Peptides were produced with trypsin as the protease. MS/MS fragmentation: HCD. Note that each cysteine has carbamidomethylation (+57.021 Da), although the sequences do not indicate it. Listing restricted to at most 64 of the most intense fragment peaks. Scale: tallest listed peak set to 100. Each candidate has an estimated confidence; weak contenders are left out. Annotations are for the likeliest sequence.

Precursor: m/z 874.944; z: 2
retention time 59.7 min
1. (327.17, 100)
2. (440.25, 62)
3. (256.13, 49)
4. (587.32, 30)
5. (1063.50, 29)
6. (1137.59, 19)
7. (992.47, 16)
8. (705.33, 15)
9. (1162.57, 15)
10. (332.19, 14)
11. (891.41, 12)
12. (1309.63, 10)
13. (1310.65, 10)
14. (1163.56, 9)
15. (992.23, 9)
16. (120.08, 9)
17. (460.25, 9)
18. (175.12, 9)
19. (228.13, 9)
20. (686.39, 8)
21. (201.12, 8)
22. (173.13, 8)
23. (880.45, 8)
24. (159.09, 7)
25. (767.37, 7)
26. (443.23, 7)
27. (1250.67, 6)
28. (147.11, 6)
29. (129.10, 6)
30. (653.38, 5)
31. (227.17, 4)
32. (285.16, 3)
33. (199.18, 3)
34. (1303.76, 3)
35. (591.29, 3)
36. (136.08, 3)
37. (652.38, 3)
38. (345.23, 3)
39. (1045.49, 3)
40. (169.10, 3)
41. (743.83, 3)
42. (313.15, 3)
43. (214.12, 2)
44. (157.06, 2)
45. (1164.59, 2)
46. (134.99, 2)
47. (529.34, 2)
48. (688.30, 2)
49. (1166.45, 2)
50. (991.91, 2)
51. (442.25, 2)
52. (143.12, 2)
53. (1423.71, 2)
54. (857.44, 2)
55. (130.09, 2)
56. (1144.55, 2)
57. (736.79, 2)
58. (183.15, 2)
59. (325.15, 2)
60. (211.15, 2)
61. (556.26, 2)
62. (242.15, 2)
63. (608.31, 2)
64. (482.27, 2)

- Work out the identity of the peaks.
  120.08 -> immonium F, 129.10 -> y1-H2O, 130.09 -> y1-NH3, 147.11 -> y1, 157.06 -> b1, 159.09 -> immonium W, 228.13 -> a2, 256.13 -> b2, 327.17 -> b3, 332.19 -> y3, 440.25 -> b4, 443.23 -> y4-NH3, 460.25 -> y4, 587.32 -> b5, 591.29 -> y5, 686.39 -> b6, 688.30 -> y6-NH3, 705.33 -> y6, 891.41 -> y7, 992.47 -> y8, 1045.49 -> y9-H2O, 1063.50 -> y9, 1144.55 -> y10-H2O, 1162.57 -> y10, 1309.63 -> y11

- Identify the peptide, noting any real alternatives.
  #1 [Acetyl]-NVALFVATWNMQGQK	secure, 99%

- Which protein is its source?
  Phosphatidylinositol polyphosphate 5-phosphatase type IV (INPP5E, Q9NRR6), residues 298 to 312.

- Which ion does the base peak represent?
  You are looking at b3 at m/z 327.17, which corresponds to the first 3 residues (NVA), charge 1+.

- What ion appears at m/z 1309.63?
  m/z: 1309.63 | Ion: y11 | Description: the last 11 residues (FVATWNMQGQK), charge 1+

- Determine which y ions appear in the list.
  y1, y3, y4, y5, y6, y7, y8, y9, y10 and y11.